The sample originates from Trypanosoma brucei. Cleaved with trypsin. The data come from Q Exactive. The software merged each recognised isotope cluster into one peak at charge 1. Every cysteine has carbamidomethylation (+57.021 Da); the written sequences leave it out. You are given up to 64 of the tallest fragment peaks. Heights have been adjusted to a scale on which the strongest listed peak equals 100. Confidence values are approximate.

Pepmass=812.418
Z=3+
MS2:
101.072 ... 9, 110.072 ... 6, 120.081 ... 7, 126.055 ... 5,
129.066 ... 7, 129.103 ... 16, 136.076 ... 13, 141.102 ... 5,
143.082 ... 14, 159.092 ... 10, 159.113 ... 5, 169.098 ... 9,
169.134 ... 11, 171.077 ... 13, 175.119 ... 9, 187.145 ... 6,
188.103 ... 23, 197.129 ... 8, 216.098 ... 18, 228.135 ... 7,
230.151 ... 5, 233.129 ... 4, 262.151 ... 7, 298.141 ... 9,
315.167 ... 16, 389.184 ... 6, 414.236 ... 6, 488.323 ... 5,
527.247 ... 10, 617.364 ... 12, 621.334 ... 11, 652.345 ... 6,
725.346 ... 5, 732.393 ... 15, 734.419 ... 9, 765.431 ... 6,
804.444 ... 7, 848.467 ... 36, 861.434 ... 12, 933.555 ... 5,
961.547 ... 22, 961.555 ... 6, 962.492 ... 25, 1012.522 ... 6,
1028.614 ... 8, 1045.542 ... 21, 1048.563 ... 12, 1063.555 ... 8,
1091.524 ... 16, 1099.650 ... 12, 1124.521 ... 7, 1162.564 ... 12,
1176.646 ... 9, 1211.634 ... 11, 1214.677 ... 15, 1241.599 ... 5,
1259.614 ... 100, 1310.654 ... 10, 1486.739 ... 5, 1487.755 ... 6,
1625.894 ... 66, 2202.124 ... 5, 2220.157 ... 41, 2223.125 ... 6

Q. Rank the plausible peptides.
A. NTPVSLSHINIPAETEDELISR - very strong

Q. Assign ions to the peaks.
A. {"immonium H": 110.072, "int(PA-CO)": 141.102, "int(PA)": 169.098, "int(PV-CO)": 169.134, "y1": 175.119, "a2": 188.103, "int(PV)": 197.129, "b2": 216.098, "int(IN)": 228.135, "y2": 262.151, "int(PAE)": 298.141, "y4": 488.323, "y5": 617.364, "int(PVSLSH)": 621.334, "y6": 732.393, "y7": 861.434, "y18 2+": 1012.522, "b10-H2O": 1045.542, "b10": 1063.555, "y9": 1091.524, "y10": 1162.564, "b11": 1176.646, "y11-H2O": 1241.599, "y11": 1259.614, "y13": 1486.739, "y13 isotope": 1487.755, "y20": 2220.157}

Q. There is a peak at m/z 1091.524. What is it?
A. m/z 1091.524 represents y9, namely the last 9 residues (ETEDELISR), charge 1+.

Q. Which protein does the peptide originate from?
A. Protein kinase, putative (Tb10.70.4100, Q38BR3), residues 599 to 620.

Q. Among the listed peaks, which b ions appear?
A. b2, b10 and b11.